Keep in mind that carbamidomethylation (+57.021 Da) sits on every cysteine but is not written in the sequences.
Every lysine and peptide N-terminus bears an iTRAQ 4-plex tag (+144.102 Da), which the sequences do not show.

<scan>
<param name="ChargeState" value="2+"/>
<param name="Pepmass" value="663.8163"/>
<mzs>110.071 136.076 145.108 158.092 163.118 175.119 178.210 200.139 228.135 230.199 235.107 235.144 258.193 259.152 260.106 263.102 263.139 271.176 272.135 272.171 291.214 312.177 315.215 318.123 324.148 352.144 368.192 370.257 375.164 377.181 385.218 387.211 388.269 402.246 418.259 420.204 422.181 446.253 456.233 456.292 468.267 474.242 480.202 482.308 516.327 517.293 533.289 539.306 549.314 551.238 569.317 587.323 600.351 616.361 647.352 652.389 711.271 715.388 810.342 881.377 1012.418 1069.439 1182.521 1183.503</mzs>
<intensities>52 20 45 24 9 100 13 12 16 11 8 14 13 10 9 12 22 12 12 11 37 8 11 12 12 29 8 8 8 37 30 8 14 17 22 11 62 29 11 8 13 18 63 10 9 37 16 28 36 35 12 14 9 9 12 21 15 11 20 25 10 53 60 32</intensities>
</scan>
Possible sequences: {"LGMAVSSDSCR": "confident, 99%"}
PTMs: only the fixed ones; Matched intensity: 37%; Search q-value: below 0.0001; From protein: COMM domain-containing protein 6 (Commd6, Q3V4B5); Species: Mus musculus; Precursor neutral mass: 1325.618 Da; Residues whose order the peaks leave open: S6-D8, S9-C10
Peak identities: 145.108: cleaved tag | 158.092: y(1)-NH3+ | 175.119: y(1)+ | 230.199: a(1)+ | 258.193: b(1)+ | 260.106: GMA internal | 315.215: b(2)+ | 318.123: y(2)-NH3+ | 418.259: a(3)+ | 422.181: y(3)+ | 446.253: b(3)+ | 517.293: b(4)+ | 616.361: b(5)+ | 711.271: y(6)+ | 810.342: y(7)+ | 881.377: y(8)+ | 1012.418: y(9)+ | 1069.439: y(10)+

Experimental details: The biological source of the sample is Mus musculus. The sample: material: sperm; itraq mix: Cmtm4 knockout and wild type. The peptides result from digestion with trypsin. Spectra from Q Exactive.